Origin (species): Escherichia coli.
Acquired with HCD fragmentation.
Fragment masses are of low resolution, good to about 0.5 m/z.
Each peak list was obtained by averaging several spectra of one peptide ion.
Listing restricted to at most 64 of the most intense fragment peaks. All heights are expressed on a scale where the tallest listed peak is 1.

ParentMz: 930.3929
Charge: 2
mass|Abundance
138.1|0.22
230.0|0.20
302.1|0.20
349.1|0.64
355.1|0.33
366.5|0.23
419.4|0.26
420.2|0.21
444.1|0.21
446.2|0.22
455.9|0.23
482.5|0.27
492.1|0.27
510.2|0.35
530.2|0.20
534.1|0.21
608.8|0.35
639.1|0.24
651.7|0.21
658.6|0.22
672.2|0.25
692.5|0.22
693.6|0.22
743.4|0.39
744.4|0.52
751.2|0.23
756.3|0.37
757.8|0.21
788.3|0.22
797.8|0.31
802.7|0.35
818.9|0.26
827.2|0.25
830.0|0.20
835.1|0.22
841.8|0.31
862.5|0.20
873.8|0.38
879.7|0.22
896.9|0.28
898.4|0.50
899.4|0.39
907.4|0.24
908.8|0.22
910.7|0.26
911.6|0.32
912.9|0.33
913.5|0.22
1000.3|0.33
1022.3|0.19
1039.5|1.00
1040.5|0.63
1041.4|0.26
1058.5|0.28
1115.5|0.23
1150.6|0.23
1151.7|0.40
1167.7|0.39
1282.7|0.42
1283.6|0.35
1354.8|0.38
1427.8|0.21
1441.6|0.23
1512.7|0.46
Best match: SNM[Oxidation]ASADQPSVMDEAYK (very strong)
Modifications: oxidation on M3
Chemical formula: C75H118N20O31S2
Bonds covered: 7 of 16
Organism: Escherichia coli
Peaks accounted for:
y4: 510.2
y6: 756.3
y9: 1039.5
y10: 1167.7
y11: 1282.7
y15^2+: 830.0
b3: 349.1
y10-NH3: 1150.6
y9 M+1: 1040.5
y11 M+1: 1283.6